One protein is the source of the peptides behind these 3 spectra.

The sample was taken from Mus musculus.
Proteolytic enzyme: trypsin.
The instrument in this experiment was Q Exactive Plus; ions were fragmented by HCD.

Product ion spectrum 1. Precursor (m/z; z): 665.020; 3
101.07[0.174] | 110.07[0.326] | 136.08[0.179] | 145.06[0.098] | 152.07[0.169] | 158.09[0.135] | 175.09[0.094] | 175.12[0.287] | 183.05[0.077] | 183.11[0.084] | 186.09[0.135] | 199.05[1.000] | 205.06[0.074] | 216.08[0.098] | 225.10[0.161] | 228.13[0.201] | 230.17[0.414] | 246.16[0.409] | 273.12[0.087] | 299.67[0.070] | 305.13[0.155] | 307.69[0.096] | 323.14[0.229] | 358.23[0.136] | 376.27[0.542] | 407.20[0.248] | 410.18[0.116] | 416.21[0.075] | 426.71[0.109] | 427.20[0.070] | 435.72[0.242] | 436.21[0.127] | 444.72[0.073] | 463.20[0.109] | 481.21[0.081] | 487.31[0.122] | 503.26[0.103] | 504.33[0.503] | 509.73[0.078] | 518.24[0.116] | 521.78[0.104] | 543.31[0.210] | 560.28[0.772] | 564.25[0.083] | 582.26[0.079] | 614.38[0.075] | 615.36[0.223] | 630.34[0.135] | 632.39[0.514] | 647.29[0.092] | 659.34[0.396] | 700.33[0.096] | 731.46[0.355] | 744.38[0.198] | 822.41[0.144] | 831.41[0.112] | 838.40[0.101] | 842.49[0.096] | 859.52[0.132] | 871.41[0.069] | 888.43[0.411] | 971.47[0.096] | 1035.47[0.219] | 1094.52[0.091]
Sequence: (tmt)-QGQSNSGM(ox)VQVQQK(tmt)
ID confidence: 0.99
Other contenders: none
Peak annotations:
101.07[0.174] <imm. Q> | 110.07[0.326] <?> | 136.08[0.179] <?> | 145.06[0.098] <?> | 152.07[0.169] <?> | 158.09[0.135] <?> | 175.09[0.094] <?> | 175.12[0.287] <?> | 183.05[0.077] <?> | 183.11[0.084] <?> | 186.09[0.135] <?> | 199.05[1.000] <?> | 205.06[0.074] <?> | 216.08[0.098] <?> | 225.10[0.161] <?> | 228.13[0.201] <?> | 230.17[0.414] <cleaved tag> | 246.16[0.409] <?> | 273.12[0.087] <int GQS> | 299.67[0.070] <?> | 305.13[0.155] <?> | 307.69[0.096] <?> | 323.14[0.229] <?> | 358.23[0.136] <b1> | 376.27[0.542] <y1> | 407.20[0.248] <?> | 410.18[0.116] <?> | 416.21[0.075] <?> | 426.71[0.109] <?> | 427.20[0.070] <?> | 435.72[0.242] <?> | 436.21[0.127] <?> | 444.72[0.073] <?> | 463.20[0.109] <?> | 481.21[0.081] <?> | 487.31[0.122] <y2-NH3> | 503.26[0.103] <?> | 504.33[0.503] <y2> | 509.73[0.078] <?> | 518.24[0.116] <?> | 521.78[0.104] <?> | 543.31[0.210] <b3> | 560.28[0.772] <?> | 564.25[0.083] <?> | 582.26[0.079] <?> | 614.38[0.075] <y3-H2O> | 615.36[0.223] <y3-NH3> | 630.34[0.135] <b4> | 632.39[0.514] <y3> | 647.29[0.092] <?> | 659.34[0.396] <precursor-NH3³⁺> | 700.33[0.096] <?> | 731.46[0.355] <y4> | 744.38[0.198] <b5> | 822.41[0.144] <?> | 831.41[0.112] <b6> | 838.40[0.101] <?> | 842.49[0.096] <y5-NH3> | 859.52[0.132] <y5> | 871.41[0.069] <b7-NH3> | 888.43[0.411] <b7> | 971.47[0.096] <b8-CH4SO> | 1035.47[0.219] <b8> | 1094.52[0.091] <?>

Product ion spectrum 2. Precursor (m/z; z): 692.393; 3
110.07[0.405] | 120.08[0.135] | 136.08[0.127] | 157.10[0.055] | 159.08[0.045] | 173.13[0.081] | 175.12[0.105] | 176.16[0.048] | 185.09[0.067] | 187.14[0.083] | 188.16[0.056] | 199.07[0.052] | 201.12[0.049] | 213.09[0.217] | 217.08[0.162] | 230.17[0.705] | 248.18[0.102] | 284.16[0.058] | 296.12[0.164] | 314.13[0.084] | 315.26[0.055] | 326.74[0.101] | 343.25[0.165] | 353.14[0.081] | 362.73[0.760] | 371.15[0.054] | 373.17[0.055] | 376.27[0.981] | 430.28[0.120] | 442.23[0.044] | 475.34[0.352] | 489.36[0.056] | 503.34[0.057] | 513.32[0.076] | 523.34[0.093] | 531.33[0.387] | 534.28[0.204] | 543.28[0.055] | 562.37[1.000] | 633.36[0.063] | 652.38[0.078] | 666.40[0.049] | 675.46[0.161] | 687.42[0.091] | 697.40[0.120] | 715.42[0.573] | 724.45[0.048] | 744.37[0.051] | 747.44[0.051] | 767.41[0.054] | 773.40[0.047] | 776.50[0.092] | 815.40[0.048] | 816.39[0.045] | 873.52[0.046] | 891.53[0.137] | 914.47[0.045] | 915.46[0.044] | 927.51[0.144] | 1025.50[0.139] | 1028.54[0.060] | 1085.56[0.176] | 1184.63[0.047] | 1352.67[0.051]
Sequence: (tmt)-LSTPSPDTGVDTISVK(tmt)
ID confidence: 0.99
Other contenders: none
Peak annotations:
110.07[0.405] <?> | 120.08[0.135] <?> | 136.08[0.127] <?> | 157.10[0.055] <int GV> | 159.08[0.045] <int TG> | 173.13[0.081] <int IS-CO> | 175.12[0.105] <?> | 176.16[0.048] <?> | 185.09[0.067] <int PS> | 187.14[0.083] <?> | 188.16[0.056] <?> | 199.07[0.052] <int DT-H2O> | 201.12[0.049] <int IS> | 213.09[0.217] <int PD> | 217.08[0.162] <int DT> | 230.17[0.705] <cleaved tag> | 248.18[0.102] <?> | 284.16[0.058] <?> | 296.12[0.164] <int PDT-H2O> | 314.13[0.084] <int PDT> | 315.26[0.055] <a1> | 326.74[0.101] <?> | 343.25[0.165] <b1> | 353.14[0.081] <?> | 362.73[0.760] <?> | 371.15[0.054] <int PDTG> | 373.17[0.055] <int STPS> | 376.27[0.981] <y1> | 430.28[0.120] <b2> | 442.23[0.044] <?> | 475.34[0.352] <y2> | 489.36[0.056] <?> | 503.34[0.057] <a3> | 513.32[0.076] <b3-H2O> | 523.34[0.093] <?> | 531.33[0.387] <b3> | 534.28[0.204] <?> | 543.28[0.055] <?> | 562.37[1.000] <y3> | 633.36[0.063] <?> | 652.38[0.078] <?> | 666.40[0.049] <?> | 675.46[0.161] <y4> | 687.42[0.091] <a5> | 697.40[0.120] <b5-H2O> | 715.42[0.573] <b5> | 724.45[0.048] <?> | 744.37[0.051] <?> | 747.44[0.051] <?> | 767.41[0.054] <?> | 773.40[0.047] <?> | 776.50[0.092] <y5> | 815.40[0.048] <?> | 816.39[0.045] <?> | 873.52[0.046] <y6-H2O> | 891.53[0.137] <y6> | 914.47[0.045] <?> | 915.46[0.044] <?> | 927.51[0.144] <?> | 1025.50[0.139] <?> | 1028.54[0.060] <b8> | 1085.56[0.176] <b9> | 1184.63[0.047] <b10> | 1352.67[0.051] <?>

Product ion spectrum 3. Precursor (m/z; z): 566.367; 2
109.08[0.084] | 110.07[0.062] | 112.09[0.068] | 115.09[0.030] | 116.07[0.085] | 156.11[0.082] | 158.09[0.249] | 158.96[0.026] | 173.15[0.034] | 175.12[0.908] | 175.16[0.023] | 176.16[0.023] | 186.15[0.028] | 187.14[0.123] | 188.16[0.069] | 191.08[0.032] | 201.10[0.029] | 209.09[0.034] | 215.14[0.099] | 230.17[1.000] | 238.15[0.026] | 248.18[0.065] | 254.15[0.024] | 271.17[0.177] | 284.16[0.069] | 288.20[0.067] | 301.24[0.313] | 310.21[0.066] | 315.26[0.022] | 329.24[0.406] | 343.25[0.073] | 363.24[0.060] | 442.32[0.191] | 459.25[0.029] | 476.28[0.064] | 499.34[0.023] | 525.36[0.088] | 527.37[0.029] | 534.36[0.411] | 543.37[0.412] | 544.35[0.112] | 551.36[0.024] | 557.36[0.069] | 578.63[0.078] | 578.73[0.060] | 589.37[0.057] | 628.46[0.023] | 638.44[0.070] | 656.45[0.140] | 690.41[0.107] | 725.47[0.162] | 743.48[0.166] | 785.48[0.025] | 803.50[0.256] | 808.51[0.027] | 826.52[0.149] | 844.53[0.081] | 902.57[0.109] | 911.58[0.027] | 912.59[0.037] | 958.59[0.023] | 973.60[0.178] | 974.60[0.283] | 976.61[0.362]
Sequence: (tmt)-VLTISTLR
ID confidence: 0.99
Other contenders: none
Peak annotations:
109.08[0.084] <?> | 110.07[0.062] <?> | 112.09[0.068] <imm. R-NH3> | 115.09[0.030] <?> | 116.07[0.085] <?> | 156.11[0.082] <?> | 158.09[0.249] <y1-NH3> | 158.96[0.026] <?> | 173.15[0.034] <?> | 175.12[0.908] <y1> | 175.16[0.023] <?> | 176.16[0.023] <?> | 186.15[0.028] <?> | 187.14[0.123] <int LT-CO> | 188.16[0.069] <?> | 191.08[0.032] <?> | 201.10[0.029] <?> | 209.09[0.034] <?> | 215.14[0.099] <int LT> | 230.17[1.000] <cleaved tag> | 238.15[0.026] <?> | 248.18[0.065] <?> | 254.15[0.024] <?> | 271.17[0.177] <y2-NH3> | 284.16[0.069] <?> | 288.20[0.067] <y2> | 301.24[0.313] <a1> | 310.21[0.066] <?> | 315.26[0.022] <?> | 329.24[0.406] <b1> | 343.25[0.073] <?> | 363.24[0.060] <?> | 442.32[0.191] <b2> | 459.25[0.029] <y4-NH3> | 476.28[0.064] <y4> | 499.34[0.023] <?> | 525.36[0.088] <b3-H2O> | 527.37[0.029] <?> | 534.36[0.411] <?> | 543.37[0.412] <b3> | 544.35[0.112] <?> | 551.36[0.024] <?> | 557.36[0.069] <precursor-H2O²⁺> | 578.63[0.078] <?> | 578.73[0.060] <?> | 589.37[0.057] <y5> | 628.46[0.023] <a4> | 638.44[0.070] <b4-H2O> | 656.45[0.140] <b4> | 690.41[0.107] <y6> | 725.47[0.162] <b5-H2O> | 743.48[0.166] <b5> | 785.48[0.025] <y7-H2O> | 803.50[0.256] <y7> | 808.51[0.027] <?> | 826.52[0.149] <b6-H2O> | 844.53[0.081] <b6> | 902.57[0.109] <?> | 911.58[0.027] <?> | 912.59[0.037] <?> | 958.59[0.023] <?> | 973.60[0.178] <?> | 974.60[0.283] <?> | 976.61[0.362] <?>

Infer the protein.
Bromodomain PHD finger transcription factor (Bptf, A2A654).